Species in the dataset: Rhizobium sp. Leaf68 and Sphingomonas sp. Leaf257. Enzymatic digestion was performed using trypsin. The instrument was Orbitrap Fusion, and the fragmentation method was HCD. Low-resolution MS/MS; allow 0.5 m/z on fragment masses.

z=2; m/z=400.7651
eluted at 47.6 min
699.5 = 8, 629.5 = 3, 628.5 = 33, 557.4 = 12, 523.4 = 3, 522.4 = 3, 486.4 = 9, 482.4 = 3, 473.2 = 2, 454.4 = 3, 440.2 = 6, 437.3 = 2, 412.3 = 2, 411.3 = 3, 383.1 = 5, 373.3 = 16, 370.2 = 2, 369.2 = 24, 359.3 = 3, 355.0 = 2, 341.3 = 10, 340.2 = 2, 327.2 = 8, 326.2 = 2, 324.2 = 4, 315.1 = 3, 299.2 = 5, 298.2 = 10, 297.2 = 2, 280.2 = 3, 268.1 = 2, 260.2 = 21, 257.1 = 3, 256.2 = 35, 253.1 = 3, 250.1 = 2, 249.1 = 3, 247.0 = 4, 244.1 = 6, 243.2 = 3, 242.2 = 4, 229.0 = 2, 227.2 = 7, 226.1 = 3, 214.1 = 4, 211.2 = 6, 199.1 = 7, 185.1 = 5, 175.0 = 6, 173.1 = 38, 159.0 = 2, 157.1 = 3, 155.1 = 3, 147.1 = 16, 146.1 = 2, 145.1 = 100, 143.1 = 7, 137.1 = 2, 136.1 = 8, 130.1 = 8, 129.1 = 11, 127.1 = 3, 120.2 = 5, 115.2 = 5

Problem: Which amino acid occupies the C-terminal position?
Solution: The residue is lysine (K).

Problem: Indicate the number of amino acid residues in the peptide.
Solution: It contains 8 residues.

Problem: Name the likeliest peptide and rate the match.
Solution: TAAAILLK
Probability: 99%

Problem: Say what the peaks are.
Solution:
| m/z | ion |
|---|---|
| 129.1 | y1-H2O |
| 145.1 | a2 |
| 147.1 | y1 |
| 155.1 | b2-H2O |
| 173.1 | b2 |
| 226.1 | b3-H2O |
| 242.2 | y2-H2O |
| 244.1 | b3 |
| 260.2 | y2 |
| 297.2 | b4-H2O |
| 315.1 | b4 |
| 373.3 | y3 |
| 486.4 | y4 |
| 523.4 | b6-H2O |
| 557.4 | y5 |
| 628.5 | y6 |
| 629.5 | y6 isotope |
| 699.5 | y7 |